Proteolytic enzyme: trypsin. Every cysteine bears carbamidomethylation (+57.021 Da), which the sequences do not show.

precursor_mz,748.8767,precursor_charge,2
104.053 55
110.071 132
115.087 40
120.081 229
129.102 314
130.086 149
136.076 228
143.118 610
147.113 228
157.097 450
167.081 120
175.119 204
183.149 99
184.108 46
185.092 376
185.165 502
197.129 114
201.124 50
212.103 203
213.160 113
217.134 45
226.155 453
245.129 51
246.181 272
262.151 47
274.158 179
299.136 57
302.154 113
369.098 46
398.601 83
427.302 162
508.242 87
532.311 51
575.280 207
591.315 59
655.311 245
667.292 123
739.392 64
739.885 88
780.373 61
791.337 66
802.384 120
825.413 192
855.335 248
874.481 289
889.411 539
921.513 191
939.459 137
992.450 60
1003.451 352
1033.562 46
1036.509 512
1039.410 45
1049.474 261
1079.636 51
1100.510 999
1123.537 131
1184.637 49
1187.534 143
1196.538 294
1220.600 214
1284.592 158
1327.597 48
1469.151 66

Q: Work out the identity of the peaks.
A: [(147.113, "y1 +K"), (246.181, "y2 +V"), (508.242, "y4 +M[Oxidation]D"), (655.311, "y5 +F"), (802.384, "y6 +F"), (889.411, "y7 +S"), (1003.451, "y8 +N"), (1100.510, "y9 +P"), (1187.534, "y10 +S"), (1284.592, "y11 +P"), (213.160, "b2 +LV"), (129.102, "y1-18"), (130.086, "y1-17"), (939.459, "y8-64"), (1036.509, "y9-64"), (1123.537, "y10-64"), (1220.600, "y11-64"), (591.315, "b6-17"), (825.413, "b8-17"), (185.165, "a2"), (299.136, "internal SPN"), (104.053, "imm(M)"), (120.081, "imm(F)")]

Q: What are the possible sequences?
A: LVPSPNSFFM[Oxidation]DVK (0.99)

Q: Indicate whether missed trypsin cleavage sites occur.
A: No.